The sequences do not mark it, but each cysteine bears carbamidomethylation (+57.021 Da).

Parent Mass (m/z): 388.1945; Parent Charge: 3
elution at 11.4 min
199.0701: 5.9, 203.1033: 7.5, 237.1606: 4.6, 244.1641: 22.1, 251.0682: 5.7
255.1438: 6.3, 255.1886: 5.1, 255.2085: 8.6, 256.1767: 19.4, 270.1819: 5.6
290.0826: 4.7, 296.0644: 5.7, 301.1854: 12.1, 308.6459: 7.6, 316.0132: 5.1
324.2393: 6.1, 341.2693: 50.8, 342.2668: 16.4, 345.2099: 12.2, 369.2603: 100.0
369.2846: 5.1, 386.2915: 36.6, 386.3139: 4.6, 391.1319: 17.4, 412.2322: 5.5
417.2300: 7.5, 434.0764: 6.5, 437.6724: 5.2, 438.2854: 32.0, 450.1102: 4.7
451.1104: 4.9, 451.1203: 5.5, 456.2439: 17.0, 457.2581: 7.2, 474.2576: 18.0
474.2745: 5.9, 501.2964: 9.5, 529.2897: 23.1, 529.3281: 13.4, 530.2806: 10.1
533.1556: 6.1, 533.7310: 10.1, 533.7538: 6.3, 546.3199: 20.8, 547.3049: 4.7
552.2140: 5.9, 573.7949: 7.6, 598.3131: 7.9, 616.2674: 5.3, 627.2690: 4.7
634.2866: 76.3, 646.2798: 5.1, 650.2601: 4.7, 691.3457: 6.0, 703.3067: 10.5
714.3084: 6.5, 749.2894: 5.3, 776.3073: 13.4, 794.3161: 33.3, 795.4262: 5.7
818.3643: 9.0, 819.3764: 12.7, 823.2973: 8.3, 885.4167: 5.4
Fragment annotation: 244.16 is y(2) | 345.21 is y(3) | 474.26 is y(4) | 634.29 is y(5) | 794.32 is y(6) | 256.18 is b(2) | 369.26 is b(3) | 529.29 is b(4) | 818.36 is b(6) | 456.24 is y(4)-H2O | 776.31 is y(6)-H2O | 341.27 is a(3) | 501.30 is a(4) | 290.08 is int CE | 450.11 is int CCE
Proposed peptide: RVLCCETPK, 0.99
Bond coverage: 6 of 8 | Species: Homo sapiens | Order not fixed by the main ion series: R1-V2, P8-K9

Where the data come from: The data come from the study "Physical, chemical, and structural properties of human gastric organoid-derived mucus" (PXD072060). Organisms in this study: Homo sapiens and Sus scrofa domesticus. Mucus proteins digested with S-Trap; nanoLC on a μPAC column (water/80% acetonitrile, 0.1% formic acid, 95 min gradient) with a Vanquish Neo coupled to a timsTOF Pro in PASEF mode. The protease here was trypsin. MS instrument: Bruker Daltonics timsTOF series.